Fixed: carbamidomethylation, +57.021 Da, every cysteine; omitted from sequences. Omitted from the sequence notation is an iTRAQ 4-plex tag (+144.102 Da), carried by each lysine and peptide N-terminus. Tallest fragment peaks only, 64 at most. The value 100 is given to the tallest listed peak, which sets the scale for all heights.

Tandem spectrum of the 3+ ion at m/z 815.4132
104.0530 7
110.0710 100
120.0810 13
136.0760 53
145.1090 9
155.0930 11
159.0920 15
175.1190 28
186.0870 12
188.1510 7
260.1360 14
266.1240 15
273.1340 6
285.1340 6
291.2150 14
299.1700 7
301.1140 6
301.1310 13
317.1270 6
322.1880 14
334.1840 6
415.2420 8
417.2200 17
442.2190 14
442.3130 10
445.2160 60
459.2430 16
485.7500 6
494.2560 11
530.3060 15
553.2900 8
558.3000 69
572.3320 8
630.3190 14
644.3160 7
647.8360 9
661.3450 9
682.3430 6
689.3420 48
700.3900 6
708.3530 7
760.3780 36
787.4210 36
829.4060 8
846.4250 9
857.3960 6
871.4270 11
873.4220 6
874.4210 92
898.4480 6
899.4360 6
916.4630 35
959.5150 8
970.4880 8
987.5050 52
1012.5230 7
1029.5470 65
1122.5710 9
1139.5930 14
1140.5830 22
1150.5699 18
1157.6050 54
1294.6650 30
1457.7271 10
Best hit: DGQLMANLYHQLESQLHFR
Confidence: 0.99
Mods: only the fixed ones
Mass error: -0.4 ppm
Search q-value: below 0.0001
Organism: Mus musculus
Precursor neutral mass: 2443.218 Da
Residues the ladder does not order: G2-Q3
Assigned peaks: {"immonium M": 104.0530, "immonium H": 110.0710, "immonium F": 120.0810, "immonium Y": 136.0760, "intact tag": 145.1090, "y1": 175.1190, "GQ internal": 186.0870, "b1": 260.1360, "HQ internal": 266.1240, "YH-CO internal": 273.1340, "HF internal": 285.1340, "GQL internal": 299.1700, "YH internal": 301.1310, "MAN internal": 317.1270, "y2": 322.1880, "a3": 417.2200, "y3-NH3": 442.2190, "b3": 445.2160, "y3": 459.2430, "a4": 530.3060, "b4": 558.3000, "y4": 572.3320, "b10++": 644.3160, "y10++": 647.8360, "a5": 661.3450, "b5": 689.3420, "y5": 700.3900, "b11++": 708.3530, "b6": 760.3780, "y6": 787.4210, "b13++": 829.4060, "a7": 846.4250, "b7-NH3": 857.3960, "b7": 874.4210, "y7-H2O": 898.4480, "y7-NH3": 899.4360, "y7": 916.4630, "a8": 959.5150, "b8": 987.5050, "y8-NH3": 1012.5230, "y8": 1029.5470, "a9": 1122.5710, "y9-H2O": 1139.5930, "y9-NH3": 1140.5830, "b9": 1150.5699, "y9": 1157.6050, "y10": 1294.6650, "y11": 1457.7271}

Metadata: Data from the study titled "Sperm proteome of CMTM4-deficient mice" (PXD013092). Sample origin: Mus musculus. Experimental condition: material: sperm; itraq mix: Cmtm4 knockout and wild type. The proteins had been digested by trypsin. MS/MS acquired on Q Exactive.